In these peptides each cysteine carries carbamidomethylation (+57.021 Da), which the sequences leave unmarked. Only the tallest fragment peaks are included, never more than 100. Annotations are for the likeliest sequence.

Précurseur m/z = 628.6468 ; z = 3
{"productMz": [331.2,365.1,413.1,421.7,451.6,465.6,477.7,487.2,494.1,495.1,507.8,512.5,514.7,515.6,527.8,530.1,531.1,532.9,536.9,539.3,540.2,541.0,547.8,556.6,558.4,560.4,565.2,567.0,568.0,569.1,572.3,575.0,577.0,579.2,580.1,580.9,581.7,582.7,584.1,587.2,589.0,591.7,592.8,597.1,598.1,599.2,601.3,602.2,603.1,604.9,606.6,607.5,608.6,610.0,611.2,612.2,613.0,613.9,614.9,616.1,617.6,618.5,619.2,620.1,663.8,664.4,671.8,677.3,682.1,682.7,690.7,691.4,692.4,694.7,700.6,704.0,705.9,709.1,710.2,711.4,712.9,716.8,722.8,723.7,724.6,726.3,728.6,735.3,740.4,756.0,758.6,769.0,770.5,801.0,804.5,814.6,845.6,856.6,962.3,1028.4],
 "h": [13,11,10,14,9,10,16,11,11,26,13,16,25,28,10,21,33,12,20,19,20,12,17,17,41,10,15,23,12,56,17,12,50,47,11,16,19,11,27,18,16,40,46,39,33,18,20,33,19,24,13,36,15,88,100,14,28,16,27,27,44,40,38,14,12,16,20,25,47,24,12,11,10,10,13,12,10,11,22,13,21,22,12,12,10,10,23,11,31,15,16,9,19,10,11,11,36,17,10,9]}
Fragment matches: 610.0 = y_19+++, 579.2 = b_12++, 558.4 = y_6, 607.5 = b_13++, 845.6 = y_18++, 856.6 = y_9, 663.8 = b_14++, 1028.4 = b_11
Sequence: GHP(ox)GPP(ox)GPP(ox)GEQGLP(ox)GLAGK (0.40); alternatively GHP(ox)GP(ox)P(ox)GPPGEQGLP(ox)GLAGK (0.15); alternatively GHP(ox)GP(ox)PGPP(ox)GEQGLP(ox)GLAGK (0.05)
The site of the modification is ambiguous.
Precursor neutral mass: 1882.919 Da

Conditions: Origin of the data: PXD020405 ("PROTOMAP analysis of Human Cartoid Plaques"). Sample organism: Homo sapiens. Conditions of this sample: material: carotid atherosclerotic plaque tissue; clinical group: carotid atherosclerosis; method: SDS-PAGE in-gel tryptic digest, label-free LC-MS/MS; fraction: gel band 4. The sample was digested using trypsin. Fragmentation: CID. Fragment m/z values are accurate only to about 0.5.